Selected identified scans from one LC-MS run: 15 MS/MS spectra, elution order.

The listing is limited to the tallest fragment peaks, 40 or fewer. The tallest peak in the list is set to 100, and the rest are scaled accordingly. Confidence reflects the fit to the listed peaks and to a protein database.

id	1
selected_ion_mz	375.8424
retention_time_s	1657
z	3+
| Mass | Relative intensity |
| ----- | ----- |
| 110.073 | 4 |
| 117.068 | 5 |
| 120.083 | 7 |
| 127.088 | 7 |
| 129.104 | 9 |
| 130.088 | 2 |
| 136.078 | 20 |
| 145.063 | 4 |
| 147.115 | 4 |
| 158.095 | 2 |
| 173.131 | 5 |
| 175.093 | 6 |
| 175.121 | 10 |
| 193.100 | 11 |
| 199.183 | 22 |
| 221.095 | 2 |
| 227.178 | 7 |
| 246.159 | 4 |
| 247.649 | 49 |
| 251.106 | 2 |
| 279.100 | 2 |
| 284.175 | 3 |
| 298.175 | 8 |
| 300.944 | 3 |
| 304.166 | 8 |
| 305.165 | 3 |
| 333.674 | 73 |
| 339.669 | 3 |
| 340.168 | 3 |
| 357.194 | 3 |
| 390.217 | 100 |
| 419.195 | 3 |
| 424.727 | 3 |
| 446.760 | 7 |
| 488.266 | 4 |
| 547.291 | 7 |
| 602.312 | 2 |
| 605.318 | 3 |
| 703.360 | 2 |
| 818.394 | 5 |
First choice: SGYDTNGFHK
Confidence: very likely
Modified residues: none
Calculated mass: 1124.4887 Da
Precursor mass error: +14.8 ppm
Ions assigned: 136.078: imm. Y, 129.104: y1-H2O+, 120.083: imm. F, 117.068: a2+, 818.394: y7+, 145.063: b2+, 488.266: y4+, 147.115: y1+, 110.073: imm. H, 284.175: y2+, 602.312: y5+, 703.360: y6+, 130.088: y1-NH3+

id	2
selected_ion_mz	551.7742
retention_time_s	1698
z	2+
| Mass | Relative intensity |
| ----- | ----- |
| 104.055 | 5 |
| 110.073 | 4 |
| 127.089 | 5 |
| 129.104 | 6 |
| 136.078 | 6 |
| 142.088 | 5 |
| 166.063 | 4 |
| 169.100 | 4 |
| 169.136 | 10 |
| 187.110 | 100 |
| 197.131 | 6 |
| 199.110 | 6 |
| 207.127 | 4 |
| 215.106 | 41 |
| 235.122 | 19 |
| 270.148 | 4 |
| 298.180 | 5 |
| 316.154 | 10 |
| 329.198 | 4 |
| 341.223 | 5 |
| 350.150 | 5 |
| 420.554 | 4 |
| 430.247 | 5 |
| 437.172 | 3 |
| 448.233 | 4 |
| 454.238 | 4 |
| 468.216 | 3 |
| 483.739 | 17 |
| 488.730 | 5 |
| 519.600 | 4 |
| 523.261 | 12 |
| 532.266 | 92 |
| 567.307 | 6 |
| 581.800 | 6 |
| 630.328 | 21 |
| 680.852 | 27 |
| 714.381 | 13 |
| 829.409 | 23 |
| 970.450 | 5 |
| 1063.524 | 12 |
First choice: TGYDVHTPGR
Confidence: very likely
Modified residues: none
Calculated mass: 1101.5203 Da
Precursor mass error: +12.3 ppm
Ions assigned: 567.307: y5+, 136.078: imm. Y, 430.247: y4+, 329.198: y3+, 110.073: imm. H, 437.172: b4+

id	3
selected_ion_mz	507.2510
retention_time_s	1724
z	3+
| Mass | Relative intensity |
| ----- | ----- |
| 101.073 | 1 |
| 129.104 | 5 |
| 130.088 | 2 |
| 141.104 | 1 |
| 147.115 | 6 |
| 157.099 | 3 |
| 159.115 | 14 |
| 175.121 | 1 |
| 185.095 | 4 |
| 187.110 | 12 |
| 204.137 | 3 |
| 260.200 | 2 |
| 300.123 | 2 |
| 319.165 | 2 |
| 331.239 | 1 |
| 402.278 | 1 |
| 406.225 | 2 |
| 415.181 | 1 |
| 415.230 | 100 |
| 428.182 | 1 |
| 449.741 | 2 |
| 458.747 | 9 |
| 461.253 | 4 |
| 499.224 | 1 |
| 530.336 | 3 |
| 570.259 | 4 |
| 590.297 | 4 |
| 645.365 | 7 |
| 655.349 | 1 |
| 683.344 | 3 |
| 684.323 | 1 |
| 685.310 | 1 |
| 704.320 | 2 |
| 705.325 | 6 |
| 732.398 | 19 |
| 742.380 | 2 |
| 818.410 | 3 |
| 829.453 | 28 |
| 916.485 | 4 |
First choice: QKMDAQLDESQAR
Confidence: very likely
Modified residues: none
Calculated mass: 1518.7097 Da
Precursor mass error: +14.1 ppm
Ions assigned: 705.325: y6+, 461.253: y4+, 590.297: y5+, 818.410: y7+, 175.121: y1+, 685.310: b6-NH3+, 101.073: a1+, 684.323: b6-H2O+

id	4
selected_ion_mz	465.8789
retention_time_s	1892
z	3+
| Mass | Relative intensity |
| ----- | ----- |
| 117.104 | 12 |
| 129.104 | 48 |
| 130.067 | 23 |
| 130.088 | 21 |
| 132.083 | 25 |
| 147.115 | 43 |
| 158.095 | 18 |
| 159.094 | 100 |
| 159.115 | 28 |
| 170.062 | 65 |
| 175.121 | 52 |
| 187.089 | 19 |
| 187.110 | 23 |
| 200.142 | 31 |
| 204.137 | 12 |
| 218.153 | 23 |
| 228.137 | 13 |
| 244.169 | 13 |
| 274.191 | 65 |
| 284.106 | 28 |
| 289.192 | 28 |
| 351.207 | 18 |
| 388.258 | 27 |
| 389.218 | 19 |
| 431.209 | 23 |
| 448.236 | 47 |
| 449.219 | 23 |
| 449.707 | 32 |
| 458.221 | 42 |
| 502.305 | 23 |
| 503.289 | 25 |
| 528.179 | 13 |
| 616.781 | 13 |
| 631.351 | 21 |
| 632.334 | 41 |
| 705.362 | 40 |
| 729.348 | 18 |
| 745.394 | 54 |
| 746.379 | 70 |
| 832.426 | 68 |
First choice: VC[Carbamidomethyl]THM[Oxidation]ADVDFGK
Confidence: very likely
Modified residues: carbamidomethylation on C2 and oxidation on M5
Calculated mass: 1394.5959 Da
Precursor mass error: +13.6 ppm
Ions assigned: 147.115: y1+, 449.707: y8++, 187.110: y2-NH3+, 130.088: y1-NH3+, 351.207: y3+, 204.137: y2+

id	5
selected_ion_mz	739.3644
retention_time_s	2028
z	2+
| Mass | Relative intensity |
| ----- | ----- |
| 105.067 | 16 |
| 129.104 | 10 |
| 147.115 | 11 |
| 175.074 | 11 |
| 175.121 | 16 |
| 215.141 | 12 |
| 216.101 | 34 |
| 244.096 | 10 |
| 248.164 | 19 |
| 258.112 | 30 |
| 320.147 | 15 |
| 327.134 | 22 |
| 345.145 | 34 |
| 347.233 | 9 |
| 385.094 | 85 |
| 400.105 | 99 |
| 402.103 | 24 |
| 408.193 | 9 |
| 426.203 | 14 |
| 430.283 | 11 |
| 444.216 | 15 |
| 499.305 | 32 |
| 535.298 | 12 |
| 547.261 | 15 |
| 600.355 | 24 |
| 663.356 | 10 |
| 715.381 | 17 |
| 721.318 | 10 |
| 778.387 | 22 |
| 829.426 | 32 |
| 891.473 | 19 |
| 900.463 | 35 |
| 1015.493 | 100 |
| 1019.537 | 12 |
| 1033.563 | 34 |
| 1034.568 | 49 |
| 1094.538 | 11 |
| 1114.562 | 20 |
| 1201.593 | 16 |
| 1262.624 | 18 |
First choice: SQNEQLDQGMVTK
Confidence: very likely
Modified residues: none
Calculated mass: 1476.6879 Da
Precursor mass error: +17.8 ppm
Ions assigned: 216.101: b2+, 778.387: y7+, 248.164: y2+, 891.473: y8+, 1262.624: y11+, 1019.537: y9+, 535.298: y5+, 147.115: y1+, 663.356: y6+, 129.104: y1-H2O+, 347.233: y3+

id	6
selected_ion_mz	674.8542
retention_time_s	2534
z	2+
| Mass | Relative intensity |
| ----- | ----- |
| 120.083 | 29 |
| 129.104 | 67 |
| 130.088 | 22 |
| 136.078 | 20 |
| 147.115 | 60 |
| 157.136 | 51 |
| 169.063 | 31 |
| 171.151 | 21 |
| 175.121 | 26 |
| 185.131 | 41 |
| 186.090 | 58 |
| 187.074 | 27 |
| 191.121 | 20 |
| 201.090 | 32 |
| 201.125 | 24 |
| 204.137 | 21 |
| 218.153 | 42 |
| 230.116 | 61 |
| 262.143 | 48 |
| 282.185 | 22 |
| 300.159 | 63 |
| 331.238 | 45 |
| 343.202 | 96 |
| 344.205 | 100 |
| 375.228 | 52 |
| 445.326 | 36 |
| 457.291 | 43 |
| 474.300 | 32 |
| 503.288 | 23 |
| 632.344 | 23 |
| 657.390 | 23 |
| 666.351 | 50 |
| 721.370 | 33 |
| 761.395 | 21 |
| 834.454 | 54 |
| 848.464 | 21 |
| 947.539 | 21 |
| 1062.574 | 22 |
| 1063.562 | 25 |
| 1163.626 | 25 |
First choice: GQTDIIQQNFGK
Confidence: near certain
Modified residues: none
Calculated mass: 1347.6783 Da
Precursor mass error: +11.5 ppm
Ions assigned: 129.104: y1-H2O+, 147.115: y1+, 186.090: b2+, 834.454: y7+, 666.351: prec-NH3++, 721.370: y6+, 169.063: b2-NH3+, 120.083: imm. F, 1163.626: y10+, 130.088: y1-NH3+, 1062.574: y9+, 204.137: y2+, 947.539: y8+

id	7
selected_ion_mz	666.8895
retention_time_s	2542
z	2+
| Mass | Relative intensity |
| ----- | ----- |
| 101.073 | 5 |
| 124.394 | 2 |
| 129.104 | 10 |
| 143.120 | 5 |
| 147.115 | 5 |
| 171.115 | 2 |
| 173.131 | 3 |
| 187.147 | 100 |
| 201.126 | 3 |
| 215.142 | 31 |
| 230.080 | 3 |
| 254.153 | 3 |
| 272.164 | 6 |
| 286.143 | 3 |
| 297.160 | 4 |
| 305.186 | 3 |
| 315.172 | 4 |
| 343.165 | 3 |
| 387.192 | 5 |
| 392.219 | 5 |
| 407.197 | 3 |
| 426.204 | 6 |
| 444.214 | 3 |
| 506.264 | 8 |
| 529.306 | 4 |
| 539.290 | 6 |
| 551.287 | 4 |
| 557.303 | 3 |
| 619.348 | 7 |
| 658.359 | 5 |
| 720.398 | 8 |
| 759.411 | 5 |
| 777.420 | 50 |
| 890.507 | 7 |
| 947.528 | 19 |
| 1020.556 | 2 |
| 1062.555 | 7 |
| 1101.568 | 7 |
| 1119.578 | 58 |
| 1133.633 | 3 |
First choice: KALEIVQQEFK
Confidence: very likely
Modified residues: none
Calculated mass: 1331.7449 Da
Precursor mass error: +14.7 ppm
Ions assigned: 658.359: prec-NH3++, 147.115: y1+, 551.287: y4+, 1133.633: y9+, 1020.556: y8+

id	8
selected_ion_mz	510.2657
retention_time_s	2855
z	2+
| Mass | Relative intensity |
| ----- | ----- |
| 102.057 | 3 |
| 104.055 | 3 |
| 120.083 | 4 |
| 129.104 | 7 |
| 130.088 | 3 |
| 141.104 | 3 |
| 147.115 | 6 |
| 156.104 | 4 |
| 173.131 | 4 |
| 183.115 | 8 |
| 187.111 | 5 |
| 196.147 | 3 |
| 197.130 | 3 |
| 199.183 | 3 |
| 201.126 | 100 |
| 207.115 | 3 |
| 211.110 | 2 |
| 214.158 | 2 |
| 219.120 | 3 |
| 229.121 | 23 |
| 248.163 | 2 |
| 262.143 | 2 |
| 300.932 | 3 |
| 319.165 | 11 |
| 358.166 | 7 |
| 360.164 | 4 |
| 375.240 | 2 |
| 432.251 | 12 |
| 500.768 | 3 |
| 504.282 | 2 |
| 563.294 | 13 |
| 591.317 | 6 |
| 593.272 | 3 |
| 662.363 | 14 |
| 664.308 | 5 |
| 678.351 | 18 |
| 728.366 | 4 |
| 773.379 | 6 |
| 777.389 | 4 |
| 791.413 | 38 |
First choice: DIEVMLGDK
Confidence: near certain
Modified residues: none
Calculated mass: 1018.5005 Da
Precursor mass error: +16.0 ppm
Ions assigned: 201.126: a2+, 791.413: y7+, 229.121: b2+, 662.363: y6+, 563.294: y5+, 432.251: y4+, 319.165: y3+, 358.166: b3+, 129.104: y1-H2O+, 147.115: y1+, 360.164: internal EVM, 130.088: y1-NH3+, 104.055: imm. M, 102.057: imm. E, 211.110: b2-H2O+, 262.143: y2+

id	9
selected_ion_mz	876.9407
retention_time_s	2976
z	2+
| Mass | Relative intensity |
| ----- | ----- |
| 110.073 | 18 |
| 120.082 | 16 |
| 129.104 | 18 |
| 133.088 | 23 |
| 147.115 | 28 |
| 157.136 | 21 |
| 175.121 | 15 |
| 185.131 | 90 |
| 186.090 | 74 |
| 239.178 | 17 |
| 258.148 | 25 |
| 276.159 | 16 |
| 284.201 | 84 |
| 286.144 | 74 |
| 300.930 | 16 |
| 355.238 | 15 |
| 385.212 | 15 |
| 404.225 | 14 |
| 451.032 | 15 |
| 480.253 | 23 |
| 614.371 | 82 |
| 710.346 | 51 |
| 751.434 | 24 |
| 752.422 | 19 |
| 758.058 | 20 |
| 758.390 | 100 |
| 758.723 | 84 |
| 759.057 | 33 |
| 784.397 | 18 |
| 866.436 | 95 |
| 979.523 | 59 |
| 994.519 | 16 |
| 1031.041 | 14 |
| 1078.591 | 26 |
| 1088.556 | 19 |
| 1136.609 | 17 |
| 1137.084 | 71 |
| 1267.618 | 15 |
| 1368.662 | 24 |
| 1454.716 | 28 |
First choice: ANLNNM[Oxidation]VIGVTEGFEK selected as M+1
Confidence: very likely
Modified residues: oxidation on M6
Calculated mass: 1750.8560 Da
Ions assigned: 866.436: y8+, 186.090: b2+, 979.523: y9+, 710.346: y6+, 147.115: y1+, 1078.591: y10+, 258.148: y2-H2O+, 480.253: y4+, 129.104: y1-H2O+, 120.082: imm. F, 276.159: y2+
Apparently also in the isolation window: LAVAPNGSISYVNETSASLHPITQR (3+, m/z 875.80): 175.121: y1+, 185.131: b2+, 284.201: b3+, 355.238: b4+, 614.371: y5+, 751.434: y6+

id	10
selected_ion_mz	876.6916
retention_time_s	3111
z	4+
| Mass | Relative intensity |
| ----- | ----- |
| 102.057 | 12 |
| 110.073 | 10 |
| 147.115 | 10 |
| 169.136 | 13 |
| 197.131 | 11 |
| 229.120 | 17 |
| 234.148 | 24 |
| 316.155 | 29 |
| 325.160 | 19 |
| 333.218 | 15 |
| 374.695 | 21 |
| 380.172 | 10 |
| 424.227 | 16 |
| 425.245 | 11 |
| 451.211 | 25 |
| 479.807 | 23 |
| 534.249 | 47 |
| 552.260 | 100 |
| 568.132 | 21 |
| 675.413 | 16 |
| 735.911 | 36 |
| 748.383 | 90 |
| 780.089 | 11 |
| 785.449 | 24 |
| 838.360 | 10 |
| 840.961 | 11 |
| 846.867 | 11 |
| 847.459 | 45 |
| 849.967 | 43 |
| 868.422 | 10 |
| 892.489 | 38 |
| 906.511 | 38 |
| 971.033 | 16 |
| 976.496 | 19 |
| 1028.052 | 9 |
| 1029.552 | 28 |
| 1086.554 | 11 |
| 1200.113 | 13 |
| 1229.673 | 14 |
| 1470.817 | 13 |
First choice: HGNAATPVVEEDDNNEIEVGALTVHPDAYIVSK
Confidence: near certain
Modified residues: none
Calculated mass: 3502.6852 Da
Precursor mass error: +14.8 ppm
Ions assigned: 552.260: b6+, 748.383: b8+, 534.249: b6-H2O+, 847.459: b9+, 849.967: y16++, 906.511: y17++, 892.489: y8+, 735.911: y14++, 316.155: b7-H2O++, 1029.552: y9+, 451.211: b5+, 785.449: y15++, 234.148: y2+, 374.695: b8++, 976.496: b10+, 325.160: b7++, 229.120: internal VE, 424.227: b9++, 971.033: y18++, 333.218: y3+, 1229.673: y11+, 1470.817: y14+, 169.136: internal PV-CO, 1200.113: y22++, 102.057: imm. E, 197.131: internal PV, 846.867: b16++, 425.245: internal PVVE, 840.961: y16-H2O++, 110.073: imm. H, 380.172: b4+, 838.360: b16-NH3++, 147.115: y1+, 1028.052: y19++

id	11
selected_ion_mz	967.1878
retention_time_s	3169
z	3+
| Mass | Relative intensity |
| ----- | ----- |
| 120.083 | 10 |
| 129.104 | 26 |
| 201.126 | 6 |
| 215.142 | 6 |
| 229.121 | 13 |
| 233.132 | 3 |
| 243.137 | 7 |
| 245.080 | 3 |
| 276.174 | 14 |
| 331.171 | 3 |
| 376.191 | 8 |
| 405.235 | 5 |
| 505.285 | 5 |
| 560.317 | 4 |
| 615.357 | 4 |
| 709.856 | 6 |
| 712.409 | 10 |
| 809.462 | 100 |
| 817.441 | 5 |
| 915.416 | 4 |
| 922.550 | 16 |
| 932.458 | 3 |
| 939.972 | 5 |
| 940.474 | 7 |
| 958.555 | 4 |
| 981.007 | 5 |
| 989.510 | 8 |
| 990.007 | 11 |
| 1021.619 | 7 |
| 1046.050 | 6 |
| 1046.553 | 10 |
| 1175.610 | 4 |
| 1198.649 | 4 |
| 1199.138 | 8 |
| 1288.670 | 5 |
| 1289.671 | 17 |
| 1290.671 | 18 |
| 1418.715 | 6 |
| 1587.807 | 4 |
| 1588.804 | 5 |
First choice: DLFKPSEDQTKEPYSIVIPPPNVTGK
Confidence: very likely
Modified residues: none
Calculated mass: 2898.5015 Da
Precursor mass error: +13.8 ppm
Ions assigned: 809.462: y8+, 129.104: y1-H2O+, 1289.671: b23-NH3++, 922.550: y9+, 276.174: internal FK, 229.121: b2+, 990.007: b17++ 13C, 120.083: imm. F, 1046.553: b18++ 13C, 712.409: y7+, 376.191: b3+, 989.510: b17++, 1021.619: y10+, 940.474: b16++ 13C, 709.856: b12++, 201.126: a2+, 1046.050: b18++, 405.235: y8++, 939.972: b16++, 505.285: internal PPPNV, 560.317: internal PYSIV, 615.357: y6+, 915.416: b8-NH3+, 245.080: internal ED, 932.458: b8+

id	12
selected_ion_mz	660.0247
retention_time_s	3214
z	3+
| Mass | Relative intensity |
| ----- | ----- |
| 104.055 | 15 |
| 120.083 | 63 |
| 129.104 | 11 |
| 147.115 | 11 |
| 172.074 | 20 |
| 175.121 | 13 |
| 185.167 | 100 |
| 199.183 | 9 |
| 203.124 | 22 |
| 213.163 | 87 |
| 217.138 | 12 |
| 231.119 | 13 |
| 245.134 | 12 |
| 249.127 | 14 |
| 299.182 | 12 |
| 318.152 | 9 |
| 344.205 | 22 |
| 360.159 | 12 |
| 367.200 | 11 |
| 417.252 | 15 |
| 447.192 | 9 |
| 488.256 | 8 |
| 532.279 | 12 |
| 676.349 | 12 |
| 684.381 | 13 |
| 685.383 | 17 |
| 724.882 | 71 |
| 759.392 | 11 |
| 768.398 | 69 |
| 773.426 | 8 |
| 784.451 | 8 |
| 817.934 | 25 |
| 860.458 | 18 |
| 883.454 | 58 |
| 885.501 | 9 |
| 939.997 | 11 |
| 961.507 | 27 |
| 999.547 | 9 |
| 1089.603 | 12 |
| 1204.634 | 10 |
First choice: VLMVSPFDKTSLQDIER
Confidence: near certain
Modified residues: none
Calculated mass: 1977.0241 Da
Precursor mass error: +14.2 ppm
Ions assigned: 185.167: a2+, 213.163: b2+, 724.882: y12++, 768.398: y13++, 120.083: imm. F, 883.454: y15++, 961.507: y8+, 817.934: y14++, 203.124: internal MV-CO, 344.205: b3+, 860.458: y7+, 417.252: y3+, 104.055: imm. M, 231.119: internal MV, 175.121: y1+, 245.134: internal LM, 217.138: internal LM-CO, 532.279: y4+, 360.159: internal PFD, 676.349: y11++, 1089.603: y9+, 759.392: y13-H2O++, 939.997: y16++, 1204.634: y10+, 999.547: b9-H2O+, 447.192: internal SPFD, 318.152: internal MVS, 773.426: y6+, 488.256: internal PFDK

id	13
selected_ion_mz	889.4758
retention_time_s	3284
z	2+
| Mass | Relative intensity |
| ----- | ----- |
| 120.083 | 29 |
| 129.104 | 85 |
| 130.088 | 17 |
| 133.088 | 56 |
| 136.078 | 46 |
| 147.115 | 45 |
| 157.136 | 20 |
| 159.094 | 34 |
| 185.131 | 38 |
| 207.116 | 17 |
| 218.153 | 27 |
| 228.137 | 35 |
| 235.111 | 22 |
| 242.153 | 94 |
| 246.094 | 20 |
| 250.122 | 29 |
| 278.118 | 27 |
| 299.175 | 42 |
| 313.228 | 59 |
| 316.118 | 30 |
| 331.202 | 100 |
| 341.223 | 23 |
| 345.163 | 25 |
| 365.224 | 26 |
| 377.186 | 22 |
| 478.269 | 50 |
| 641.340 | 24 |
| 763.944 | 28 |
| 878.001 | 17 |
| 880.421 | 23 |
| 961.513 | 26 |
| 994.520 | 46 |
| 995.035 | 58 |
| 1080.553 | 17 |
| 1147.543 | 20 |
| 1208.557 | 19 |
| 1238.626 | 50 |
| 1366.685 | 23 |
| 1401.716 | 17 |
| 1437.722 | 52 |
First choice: IAGVAQGTYYLYFPSK
Confidence: near certain
Modified residues: none
Calculated mass: 1776.9087 Da
Precursor mass error: +16.0 ppm
Ions assigned: 331.202: y3+, 242.153: b3+, 129.104: y1-H2O+, 313.228: a4+, 1437.722: y12+, 1238.626: y10+, 478.269: y4+, 136.078: imm. Y, 147.115: y1+, 299.175: internal VAQ, 185.131: b2+, 228.137: internal AGV, 120.083: imm. F, 641.340: y5+, 341.223: b4+, 1366.685: y11+, 157.136: a2+, 1080.553: y8+, 130.088: y1-NH3+

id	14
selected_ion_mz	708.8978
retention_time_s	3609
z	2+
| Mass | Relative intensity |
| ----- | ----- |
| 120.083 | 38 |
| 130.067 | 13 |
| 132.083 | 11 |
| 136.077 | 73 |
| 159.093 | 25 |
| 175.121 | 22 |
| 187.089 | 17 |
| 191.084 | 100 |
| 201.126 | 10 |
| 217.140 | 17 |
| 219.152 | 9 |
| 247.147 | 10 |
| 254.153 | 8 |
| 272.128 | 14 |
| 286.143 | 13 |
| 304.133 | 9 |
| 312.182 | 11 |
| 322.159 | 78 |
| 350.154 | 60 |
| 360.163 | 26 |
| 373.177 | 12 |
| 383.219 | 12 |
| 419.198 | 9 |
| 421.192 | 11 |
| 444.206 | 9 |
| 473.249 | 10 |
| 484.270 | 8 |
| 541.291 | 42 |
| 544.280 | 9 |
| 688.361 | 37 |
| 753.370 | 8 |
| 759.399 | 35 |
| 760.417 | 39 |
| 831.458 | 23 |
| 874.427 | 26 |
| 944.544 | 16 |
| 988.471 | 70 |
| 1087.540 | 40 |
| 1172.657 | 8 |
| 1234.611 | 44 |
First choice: MIDILAPVGFGQR
Confidence: near certain
Modified residues: none
Calculated mass: 1415.7595 Da
Precursor mass error: +15.2 ppm
Ions assigned: 760.417: y7+, 120.083: imm. F, 360.163: b3+, 831.458: y8+, 175.121: y1+, 217.140: a2+, 944.544: y9+, 473.249: b4+, 1172.657: y11+
Apparently also in the isolation window: YWASLGDVFVNDAFGTAHR (3+, m/z 709.35): 312.182: y2+, 350.154: b2+, 383.219: y3+, 421.192: b3+, 484.270: y4+, 541.291: y5+, 688.361: y6+, 759.399: y7+, 874.427: y8+, 988.471: y9+, 1087.540: y10+, 1234.611: y11+

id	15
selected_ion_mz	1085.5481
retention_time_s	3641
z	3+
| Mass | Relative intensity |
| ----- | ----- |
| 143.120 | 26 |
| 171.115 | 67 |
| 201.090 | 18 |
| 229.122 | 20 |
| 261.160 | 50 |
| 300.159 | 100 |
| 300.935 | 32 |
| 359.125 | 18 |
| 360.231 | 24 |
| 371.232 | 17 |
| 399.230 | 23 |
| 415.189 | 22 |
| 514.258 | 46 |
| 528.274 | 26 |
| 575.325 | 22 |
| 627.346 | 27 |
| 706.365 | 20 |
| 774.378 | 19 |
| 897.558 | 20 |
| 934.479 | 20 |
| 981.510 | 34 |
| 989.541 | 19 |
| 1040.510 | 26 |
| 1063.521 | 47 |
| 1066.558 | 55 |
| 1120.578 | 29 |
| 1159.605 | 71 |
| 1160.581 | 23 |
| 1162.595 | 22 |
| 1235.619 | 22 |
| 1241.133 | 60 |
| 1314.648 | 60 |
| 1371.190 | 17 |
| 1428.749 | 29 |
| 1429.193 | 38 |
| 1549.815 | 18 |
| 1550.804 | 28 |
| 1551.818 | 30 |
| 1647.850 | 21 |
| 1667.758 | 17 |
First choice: VAEVDIM[Oxidation]YGEGISQVGELLDMGSEKDIVNK
Confidence: very likely
Modified residues: oxidation on M7
Calculated mass: 3253.5734 Da
Precursor mass error: +15.1 ppm
Ions assigned: 300.159: b3+, 1159.605: y22++, 171.115: b2+, 1314.648: y24++, 1241.133: y23++, 1066.558: y20++, 261.160: y2+, 514.258: b5+, 981.510: y18++, 1120.578: y10+, 627.346: b6+, 143.120: a2+, 360.231: y3+, 399.230: b4+, 1235.619: y11+, 415.189: internal AEVD, 1647.850: y15+, 229.122: internal EV, 989.541: y9+, 774.378: b7+, 201.090: internal AE, 371.232: a4+, 1371.190: y25++

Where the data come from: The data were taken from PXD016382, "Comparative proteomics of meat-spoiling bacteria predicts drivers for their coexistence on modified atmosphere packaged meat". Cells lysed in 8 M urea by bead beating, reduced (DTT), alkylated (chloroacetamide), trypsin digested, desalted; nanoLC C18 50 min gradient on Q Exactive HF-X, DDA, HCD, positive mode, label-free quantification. The sample: material: bacterial cells; medium: meat simulation medium; time: exponential growth phase. The protease used was trypsin. The spectra come from Q Exactive HF-X, and fragmentation was by HCD.